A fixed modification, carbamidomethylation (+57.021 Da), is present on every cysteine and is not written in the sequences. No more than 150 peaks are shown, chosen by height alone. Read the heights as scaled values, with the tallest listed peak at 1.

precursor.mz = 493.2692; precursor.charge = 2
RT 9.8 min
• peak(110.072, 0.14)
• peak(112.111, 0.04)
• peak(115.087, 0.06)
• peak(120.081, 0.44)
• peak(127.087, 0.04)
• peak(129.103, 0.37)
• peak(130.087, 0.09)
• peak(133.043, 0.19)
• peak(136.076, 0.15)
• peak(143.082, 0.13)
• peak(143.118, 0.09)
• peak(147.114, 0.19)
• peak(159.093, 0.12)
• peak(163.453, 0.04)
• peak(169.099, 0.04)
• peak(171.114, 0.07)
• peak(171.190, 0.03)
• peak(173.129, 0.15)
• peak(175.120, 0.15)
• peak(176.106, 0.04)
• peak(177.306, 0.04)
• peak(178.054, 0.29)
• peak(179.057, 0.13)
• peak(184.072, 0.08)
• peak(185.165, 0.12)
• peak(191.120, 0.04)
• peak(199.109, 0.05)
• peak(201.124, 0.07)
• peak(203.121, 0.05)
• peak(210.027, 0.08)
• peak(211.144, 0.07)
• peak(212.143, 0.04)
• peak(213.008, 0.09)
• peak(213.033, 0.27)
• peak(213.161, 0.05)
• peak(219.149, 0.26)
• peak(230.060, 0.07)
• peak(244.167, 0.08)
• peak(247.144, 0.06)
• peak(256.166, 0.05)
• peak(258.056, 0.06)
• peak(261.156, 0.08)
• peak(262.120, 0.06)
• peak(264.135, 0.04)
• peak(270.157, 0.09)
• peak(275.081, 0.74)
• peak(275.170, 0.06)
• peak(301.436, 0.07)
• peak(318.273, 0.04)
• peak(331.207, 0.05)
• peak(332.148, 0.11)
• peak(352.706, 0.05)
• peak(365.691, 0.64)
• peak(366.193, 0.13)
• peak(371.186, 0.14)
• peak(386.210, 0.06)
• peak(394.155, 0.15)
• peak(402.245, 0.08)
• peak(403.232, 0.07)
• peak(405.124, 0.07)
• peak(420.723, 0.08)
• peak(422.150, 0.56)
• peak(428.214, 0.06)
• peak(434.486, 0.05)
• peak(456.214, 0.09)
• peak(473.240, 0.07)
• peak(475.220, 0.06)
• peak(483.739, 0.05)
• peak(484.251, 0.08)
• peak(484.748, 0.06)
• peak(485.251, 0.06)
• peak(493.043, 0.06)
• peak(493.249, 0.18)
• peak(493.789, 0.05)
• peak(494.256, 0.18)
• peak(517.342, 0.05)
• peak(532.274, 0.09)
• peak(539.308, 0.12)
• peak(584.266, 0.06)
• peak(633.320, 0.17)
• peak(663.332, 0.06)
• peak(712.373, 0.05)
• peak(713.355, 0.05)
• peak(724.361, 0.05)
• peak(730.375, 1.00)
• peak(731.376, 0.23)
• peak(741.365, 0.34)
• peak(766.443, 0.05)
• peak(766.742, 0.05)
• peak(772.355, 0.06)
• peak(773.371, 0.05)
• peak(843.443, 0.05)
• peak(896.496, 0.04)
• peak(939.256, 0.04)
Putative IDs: {"AAIPTEQQK": "near certain"}
Mods: none
Elemental formula: C42H72N12O15
Monoisotopic mass: 984.5240 Da
Mass error: -0.2 ppm
Intensity explained: 31%
Source protein: Ectonucleoside triphosphate diphosphohydrolase 8 isoform X1 (entpd8, A0AC58JR11)
Protein positions: 107-115
Species: Danio rerio
Precursor neutral mass: 984.524 Da
Stretches of unproven order: none
Peaks accounted for: 115.087 [a2+], 129.103 [y1-H2O+], 130.087 [y1-NH3+], 143.082 [b2+], 147.114 [y1+], 256.166 [b3+], 275.170 [y2+], 365.691 [y6++], 366.193 [y6++ isotope], 386.210 [y3-NH3+], 403.232 [y3+], 456.214 [internal PTEQ], 532.274 [y4+], 584.266 [internal PTEQQ], 633.320 [y5+], 712.373 [y6-H2O+], 713.355 [y6-NH3+], 730.375 [y6+], 731.376 [y6+ isotope], 896.496 [y8-H2O+]

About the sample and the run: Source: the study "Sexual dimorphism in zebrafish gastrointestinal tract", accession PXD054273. Derived from Danio rerio. Recorded for this sample: material: gastrointestinal tract. The protease here was trypsin. Fragmentation by HCD; spectra measured on Q Exactive HF.